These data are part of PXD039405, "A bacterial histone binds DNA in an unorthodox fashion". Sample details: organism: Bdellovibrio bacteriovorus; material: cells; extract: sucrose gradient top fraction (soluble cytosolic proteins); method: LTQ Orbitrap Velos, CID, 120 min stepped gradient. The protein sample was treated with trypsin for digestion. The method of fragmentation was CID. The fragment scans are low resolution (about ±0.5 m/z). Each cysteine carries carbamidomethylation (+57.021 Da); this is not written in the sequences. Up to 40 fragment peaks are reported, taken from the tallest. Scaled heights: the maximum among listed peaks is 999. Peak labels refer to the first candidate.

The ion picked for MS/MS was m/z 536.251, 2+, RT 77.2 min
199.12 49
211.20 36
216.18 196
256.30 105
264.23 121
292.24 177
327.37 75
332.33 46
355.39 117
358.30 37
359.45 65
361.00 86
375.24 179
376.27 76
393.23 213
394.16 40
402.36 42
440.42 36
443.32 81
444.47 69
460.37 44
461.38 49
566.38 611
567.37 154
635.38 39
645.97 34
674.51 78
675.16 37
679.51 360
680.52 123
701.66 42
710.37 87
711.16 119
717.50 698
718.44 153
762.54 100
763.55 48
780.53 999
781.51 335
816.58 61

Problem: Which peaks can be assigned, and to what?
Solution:
a2: 264.23
b2: 292.24
y3: 332.33
b3-H2O: 375.24
b3: 393.23
b3 M+1: 394.16
y4-NH3: 402.36
y5: 566.38
y5 M+1: 567.37
b5-H2O: 635.38
y6: 679.51
y6 M+1: 680.52
y7-H2O: 762.54
y7: 780.53
y7 M+1: 781.51

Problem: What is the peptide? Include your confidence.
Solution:
1. CMTLFSNAK: secure